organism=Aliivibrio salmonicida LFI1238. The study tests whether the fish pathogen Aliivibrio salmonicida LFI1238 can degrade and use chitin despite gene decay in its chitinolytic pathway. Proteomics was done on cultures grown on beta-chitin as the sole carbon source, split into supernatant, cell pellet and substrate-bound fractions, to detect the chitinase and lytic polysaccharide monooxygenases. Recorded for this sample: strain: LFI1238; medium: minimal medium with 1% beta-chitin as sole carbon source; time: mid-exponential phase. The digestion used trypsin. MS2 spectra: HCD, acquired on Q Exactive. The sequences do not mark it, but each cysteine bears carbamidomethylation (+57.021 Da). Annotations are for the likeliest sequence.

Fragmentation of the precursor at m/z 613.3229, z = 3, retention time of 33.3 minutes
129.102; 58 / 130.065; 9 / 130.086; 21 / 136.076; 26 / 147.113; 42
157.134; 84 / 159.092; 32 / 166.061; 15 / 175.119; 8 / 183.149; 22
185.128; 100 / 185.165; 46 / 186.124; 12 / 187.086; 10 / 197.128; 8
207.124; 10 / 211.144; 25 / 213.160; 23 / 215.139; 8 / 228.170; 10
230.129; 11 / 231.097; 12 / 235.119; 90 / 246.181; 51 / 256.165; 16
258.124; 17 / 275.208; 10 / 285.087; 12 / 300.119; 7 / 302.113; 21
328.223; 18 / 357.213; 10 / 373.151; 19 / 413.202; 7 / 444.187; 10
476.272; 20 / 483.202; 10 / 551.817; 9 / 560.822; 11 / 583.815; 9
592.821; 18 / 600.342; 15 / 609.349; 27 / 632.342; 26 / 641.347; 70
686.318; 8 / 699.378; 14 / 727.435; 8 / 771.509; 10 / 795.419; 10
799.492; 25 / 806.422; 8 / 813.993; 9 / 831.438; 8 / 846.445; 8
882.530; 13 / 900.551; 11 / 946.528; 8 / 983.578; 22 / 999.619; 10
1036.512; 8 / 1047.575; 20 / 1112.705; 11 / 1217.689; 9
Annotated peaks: 129.102 [y1-H2O], 130.086 [y1-NH3], 147.113 [y1], 157.134 [a2], 159.092 [Imm-W], 183.149 [int(PI-CO)], 185.128 [b2], 197.128 [int(IT-H2O)], 207.124 [int(PH-CO)], 211.144 [int(PI)], 215.139 [int(IT)], 228.170 [a3], 230.129 [y4-NH3^2+], 231.097 [int(TE)], 235.119 [int(PH)], 246.181 [y2], 256.165 [b3], 258.124 [int(AW)], 302.113 [int(WD)], 328.223 [int(IIT)], 357.213 [y3-H2O], 373.151 [int(AWD)], 444.187 [int(AAWD)], 476.272 [y4], 483.202 [int(PHTM[Oxidation])], 560.822 [y10-CH4SO^2+], 583.815 [y10-H2O^2+], 592.821 [y10^2+], 609.349 [y11-CH4SO^2+], 632.342 [y11-H2O^2+], 641.347 [y11^2+], 799.492 [y7], 882.530 [y8-CH4SO], 946.528 [y8], 983.578 [y9-CH4SO], 1047.575 [y9], 1217.689 [y11-CH4SO]
Suggested sequence: IAAWDPHTM[Oxidation]PIITEVK (prob. 0.99)
Molecular formula: C84H132N20O24S
Theoretical neutral mass: 1836.9444 Da
Precursor mass error: +1.3 ppm
Backbone bonds with an ion: 10 of 15
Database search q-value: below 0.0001
Residues whose order the peaks leave open: I1-A2, W4-D5, P10-I12, T13-E14
Likely also present: VLETGKVIVEGINLVKK (3+, m/z 613.72): 213.160 [b2], 275.208 [y2], 727.435 [b7], 771.509 [y7], 900.551 [y8], 999.619 [y9], 1112.705 [y10]